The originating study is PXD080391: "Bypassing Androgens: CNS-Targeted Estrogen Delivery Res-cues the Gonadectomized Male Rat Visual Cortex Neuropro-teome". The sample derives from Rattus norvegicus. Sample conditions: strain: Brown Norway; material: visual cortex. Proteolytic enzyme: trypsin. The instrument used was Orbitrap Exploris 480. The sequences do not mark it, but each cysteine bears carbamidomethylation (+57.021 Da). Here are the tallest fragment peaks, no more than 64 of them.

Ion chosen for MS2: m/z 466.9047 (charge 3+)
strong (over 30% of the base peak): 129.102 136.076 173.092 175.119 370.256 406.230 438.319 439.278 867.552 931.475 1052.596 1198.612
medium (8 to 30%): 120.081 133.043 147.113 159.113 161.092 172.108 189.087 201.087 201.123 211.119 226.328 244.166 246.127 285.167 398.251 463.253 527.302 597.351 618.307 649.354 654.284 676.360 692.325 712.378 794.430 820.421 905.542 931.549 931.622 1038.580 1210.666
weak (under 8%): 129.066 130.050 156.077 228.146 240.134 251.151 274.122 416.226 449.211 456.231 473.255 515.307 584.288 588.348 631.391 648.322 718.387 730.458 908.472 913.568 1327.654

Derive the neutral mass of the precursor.
With 1.00728 as the proton mass, (m/z − 1.00728) × 3 = 1397.692 Da.

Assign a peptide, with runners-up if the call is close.
AECLNPAQPSRR
Reliability: 90%

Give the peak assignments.
133.043 Imm-C(cam), 173.092 a2, 175.119 y1, 201.087 b2, 406.230 y7^2+, 463.253 y8^2+, 515.307 y4, 794.430 y7-17, 908.472 y8-17, 1038.580 y9, 1198.612 y10, 1327.654 y11
Apparently also in the isolation window: RQNGQTDFFRK (3+), giving 147.113 y1, 285.167 b2, 456.231 b4, 584.288 b5, 597.351 y4, 712.378 y5